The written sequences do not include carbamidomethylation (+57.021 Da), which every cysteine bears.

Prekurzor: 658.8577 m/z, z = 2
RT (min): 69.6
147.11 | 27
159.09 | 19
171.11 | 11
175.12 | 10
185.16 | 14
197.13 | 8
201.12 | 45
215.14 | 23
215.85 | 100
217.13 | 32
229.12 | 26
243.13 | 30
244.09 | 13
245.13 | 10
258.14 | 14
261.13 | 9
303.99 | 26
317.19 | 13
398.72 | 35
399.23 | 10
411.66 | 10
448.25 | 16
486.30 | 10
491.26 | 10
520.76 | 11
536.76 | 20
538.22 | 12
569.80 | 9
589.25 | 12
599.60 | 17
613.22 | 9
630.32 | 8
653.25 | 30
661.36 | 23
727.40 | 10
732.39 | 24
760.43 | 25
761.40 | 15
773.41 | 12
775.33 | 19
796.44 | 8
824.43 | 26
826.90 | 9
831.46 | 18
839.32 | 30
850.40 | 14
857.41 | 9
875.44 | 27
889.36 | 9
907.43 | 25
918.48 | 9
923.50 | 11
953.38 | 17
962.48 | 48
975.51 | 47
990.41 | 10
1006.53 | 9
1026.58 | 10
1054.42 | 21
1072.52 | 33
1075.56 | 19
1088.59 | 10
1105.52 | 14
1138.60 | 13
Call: DILGSVSEQIQK (0.99)
Elemental formula: C56H97N15O21
Matched intensity: 18%
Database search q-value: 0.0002
Source protein: Calcium/calmodulin-dependent protein kinase type 1B (PNCK, Q0P5A8)
Observed mass: 1315.701 Da
Order taken from the database: D1-I2, S7-Q11
Marked peaks: 147.11: y1, 732.39: y6, 831.46: y7, 975.51: y9, 1088.59: y10, 229.12: b2, 399.23: b4, 258.14: y2-NH3, 201.12: a2
Likely also present: YPIEHGIITNWDDM(ox)EK (3+, m/z 659.64): 261.13: b2, 538.22: y4, 653.25: y5, 923.50: b8, 1054.42: y8, 1138.60: b10

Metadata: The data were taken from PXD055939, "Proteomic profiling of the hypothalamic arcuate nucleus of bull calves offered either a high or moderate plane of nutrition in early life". This sample is of Bos taurus origin. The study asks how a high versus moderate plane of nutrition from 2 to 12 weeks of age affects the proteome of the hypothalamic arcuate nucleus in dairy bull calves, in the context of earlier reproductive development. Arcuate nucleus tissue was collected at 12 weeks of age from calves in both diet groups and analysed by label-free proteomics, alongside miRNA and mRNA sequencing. Sample conditions: material: hypothalamic arcuate nucleus. The digest was prepared with trypsin. Fragmentation: HCD; instrument: Q Exactive HF.